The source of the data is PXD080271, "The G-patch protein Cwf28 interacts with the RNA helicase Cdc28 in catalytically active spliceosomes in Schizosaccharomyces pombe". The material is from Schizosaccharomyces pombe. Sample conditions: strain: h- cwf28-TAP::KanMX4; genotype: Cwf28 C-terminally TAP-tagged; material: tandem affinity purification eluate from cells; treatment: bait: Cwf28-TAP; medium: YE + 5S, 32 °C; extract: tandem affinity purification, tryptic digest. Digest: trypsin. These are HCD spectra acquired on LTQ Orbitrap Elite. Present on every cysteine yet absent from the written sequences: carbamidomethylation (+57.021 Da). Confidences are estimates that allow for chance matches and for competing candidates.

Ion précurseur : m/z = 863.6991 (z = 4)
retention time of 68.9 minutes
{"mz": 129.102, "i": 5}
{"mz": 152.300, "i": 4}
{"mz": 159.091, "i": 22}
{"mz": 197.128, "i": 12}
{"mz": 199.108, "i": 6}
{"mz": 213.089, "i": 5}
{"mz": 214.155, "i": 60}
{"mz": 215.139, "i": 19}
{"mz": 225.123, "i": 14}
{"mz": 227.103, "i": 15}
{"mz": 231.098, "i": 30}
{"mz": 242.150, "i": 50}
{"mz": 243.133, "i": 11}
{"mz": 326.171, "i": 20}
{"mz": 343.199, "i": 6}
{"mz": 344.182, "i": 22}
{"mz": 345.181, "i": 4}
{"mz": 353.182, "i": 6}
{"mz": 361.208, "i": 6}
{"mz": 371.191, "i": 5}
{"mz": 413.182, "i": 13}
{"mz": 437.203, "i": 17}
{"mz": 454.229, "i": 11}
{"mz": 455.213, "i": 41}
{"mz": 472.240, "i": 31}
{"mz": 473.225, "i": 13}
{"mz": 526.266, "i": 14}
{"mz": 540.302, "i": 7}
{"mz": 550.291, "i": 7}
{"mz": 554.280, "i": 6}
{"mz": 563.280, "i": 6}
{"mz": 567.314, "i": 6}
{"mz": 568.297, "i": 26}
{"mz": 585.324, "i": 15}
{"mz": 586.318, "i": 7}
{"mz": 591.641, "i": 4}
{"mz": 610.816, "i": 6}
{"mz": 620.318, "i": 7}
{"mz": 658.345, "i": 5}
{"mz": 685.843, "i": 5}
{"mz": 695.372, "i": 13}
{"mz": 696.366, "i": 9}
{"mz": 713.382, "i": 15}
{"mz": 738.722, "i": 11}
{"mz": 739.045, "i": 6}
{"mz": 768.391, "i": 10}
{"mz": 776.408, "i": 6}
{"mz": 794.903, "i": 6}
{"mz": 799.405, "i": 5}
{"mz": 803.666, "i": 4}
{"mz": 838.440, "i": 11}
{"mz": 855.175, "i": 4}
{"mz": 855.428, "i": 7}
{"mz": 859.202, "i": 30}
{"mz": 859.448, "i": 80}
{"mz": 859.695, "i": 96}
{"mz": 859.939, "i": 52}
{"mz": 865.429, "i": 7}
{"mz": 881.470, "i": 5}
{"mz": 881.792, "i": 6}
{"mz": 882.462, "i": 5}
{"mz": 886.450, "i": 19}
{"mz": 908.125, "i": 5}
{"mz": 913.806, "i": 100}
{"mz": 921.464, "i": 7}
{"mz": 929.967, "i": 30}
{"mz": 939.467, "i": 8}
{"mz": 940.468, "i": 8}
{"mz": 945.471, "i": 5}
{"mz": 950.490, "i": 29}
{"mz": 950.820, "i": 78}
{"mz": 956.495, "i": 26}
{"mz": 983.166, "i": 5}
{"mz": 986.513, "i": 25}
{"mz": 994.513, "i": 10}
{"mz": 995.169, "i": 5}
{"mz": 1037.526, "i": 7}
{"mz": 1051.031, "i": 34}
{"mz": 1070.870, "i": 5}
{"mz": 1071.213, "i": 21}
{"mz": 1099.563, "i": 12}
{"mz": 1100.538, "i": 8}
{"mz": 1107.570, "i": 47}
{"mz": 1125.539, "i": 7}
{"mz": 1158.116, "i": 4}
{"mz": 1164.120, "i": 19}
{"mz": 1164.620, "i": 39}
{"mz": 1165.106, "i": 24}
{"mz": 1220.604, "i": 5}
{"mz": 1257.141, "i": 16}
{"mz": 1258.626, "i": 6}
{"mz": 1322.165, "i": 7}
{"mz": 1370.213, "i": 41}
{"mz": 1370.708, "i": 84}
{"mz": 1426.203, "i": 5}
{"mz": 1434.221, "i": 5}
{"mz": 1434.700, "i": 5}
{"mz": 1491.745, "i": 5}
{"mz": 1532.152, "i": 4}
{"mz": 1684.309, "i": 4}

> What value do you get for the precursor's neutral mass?
Evaluating 4 × (m/z − 1.00728) gives 3450.767 Da.

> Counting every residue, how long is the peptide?
Peptide length = 28 residues.

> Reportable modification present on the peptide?
No, nothing to report.

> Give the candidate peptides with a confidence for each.
QITEIQPEWLLEISPHYFKPENIEELQK
ID confidence: 99%

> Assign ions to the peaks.
129.102: y1-H2O; 159.091: immonium W; 197.128: int(IT-H2O); 199.108: int(PE-CO); 213.089: int(TE-H2O); 214.155: a2; 215.139: int(IT); 225.123: b2-NH3; 227.103: int(PE); 231.098: int(TE); 242.150: b2; 243.133: int(EI); 326.171: b3-NH3; 343.199: b3; 344.182: int(ITE); 353.182: int(EIQ-H2O); 371.191: int(EIQ); 413.182: int(PEW); 454.229: b4-H2O; 455.213: b4-NH3; 472.240: b4; 526.266: int(PEWL); 550.291: y9^2+; 567.314: b5-H2O; 568.297: b5-NH3; 585.324: b5; 620.318: y15^3+; 695.372: b6-H2O; 696.366: b6-NH3; 713.382: b6; 738.722: y18^3+; 768.391: int(PEWLLE); 776.408: y19^3+; 838.440: y20^3+; 859.202: prec-H2O^4+; 859.448: prec-NH3^4+; 859.695: prec-NH3^4+ isotope; 859.939: prec-NH3^4+ 2nd isotope; 881.470: y21^3+; 886.450: y14^2+; 913.806: y22^3+; 921.464: b8-H2O; 929.967: y15^2+; 939.467: b8; 940.468: b8 isotope; 956.495: y23^3+; 986.513: y16^2+; 1051.031: y17^2+; 1070.870: y26^3+; 1099.563: y9; 1107.570: y18^2+; 1125.539: b9; 1164.120: y19^2+; 1164.620: y19^2+ isotope; 1257.141: y20^2+; 1370.213: y22^2+; 1370.708: y22^2+ isotope; 1434.221: y23^2+

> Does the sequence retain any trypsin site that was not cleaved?
Zero.

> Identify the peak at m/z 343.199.
The peak at m/z 343.199 is assigned to b3, which represents the first 3 residues (QIT), charge 1+.